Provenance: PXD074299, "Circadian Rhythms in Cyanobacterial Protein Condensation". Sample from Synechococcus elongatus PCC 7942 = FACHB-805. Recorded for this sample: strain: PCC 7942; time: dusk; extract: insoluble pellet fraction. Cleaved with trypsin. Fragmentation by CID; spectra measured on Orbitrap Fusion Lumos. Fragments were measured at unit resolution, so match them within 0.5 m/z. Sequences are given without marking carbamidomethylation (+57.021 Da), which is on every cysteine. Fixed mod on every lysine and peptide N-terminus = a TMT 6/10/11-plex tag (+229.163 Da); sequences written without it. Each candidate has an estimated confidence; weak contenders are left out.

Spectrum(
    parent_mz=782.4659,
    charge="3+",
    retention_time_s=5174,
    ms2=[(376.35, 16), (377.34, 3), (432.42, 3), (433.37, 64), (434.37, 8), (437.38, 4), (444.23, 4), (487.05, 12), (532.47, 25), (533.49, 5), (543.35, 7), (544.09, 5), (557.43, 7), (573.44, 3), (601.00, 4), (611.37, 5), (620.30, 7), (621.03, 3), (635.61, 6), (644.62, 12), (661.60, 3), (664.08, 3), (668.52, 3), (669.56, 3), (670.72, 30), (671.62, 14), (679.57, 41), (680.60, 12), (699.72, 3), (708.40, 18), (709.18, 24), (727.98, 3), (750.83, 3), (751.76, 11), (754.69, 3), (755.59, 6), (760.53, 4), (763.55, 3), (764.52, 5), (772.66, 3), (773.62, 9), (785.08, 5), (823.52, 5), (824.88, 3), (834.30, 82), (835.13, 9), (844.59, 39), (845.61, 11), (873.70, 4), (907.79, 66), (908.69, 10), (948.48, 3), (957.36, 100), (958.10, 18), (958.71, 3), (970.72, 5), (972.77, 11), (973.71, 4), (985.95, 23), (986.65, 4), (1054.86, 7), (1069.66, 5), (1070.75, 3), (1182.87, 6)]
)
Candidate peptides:
1. TIESLAPIQGSQLVFVGK [secure, 99%]
Molecular formula: C102[13C]8H183N23[15N]2O30 | Mass error: -0.6 ppm | Intensity explained: 66% | Bonds covered: 11 of 17 | From protein: DUF3598 domain-containing protein (Synpcc7942_0574, Q31QR3) | Protein positions: 187-204 | Protein's organism: Synechococcus elongatus | Stretches of unproven order: T1-E3, S4-L5, P7-I8, G10-S11, L13-V14
Labelled peaks: y_1 = 376.35; y_1 iso1 = 377.34; y_2 = 433.37; y_2 iso1 = 434.37; y_3 = 532.47; y_3 iso1 = 533.49; b_3 = 573.44; b_11++ = 664.08; y_4 = 679.57; y_4 iso1 = 680.60; b_12++ = 727.98; y_12++ = 751.76; b_5-H2O = 755.59; y_5-H2O = 760.53; b_5 = 773.62; b_14++ = 834.30; b_6 = 844.59; b_6 iso1 = 845.61; y_6-H2O = 873.70; b_15++ = 907.79; b_16++ = 957.36; b_17++ = 985.95; b_8 = 1054.86; b_9 = 1182.87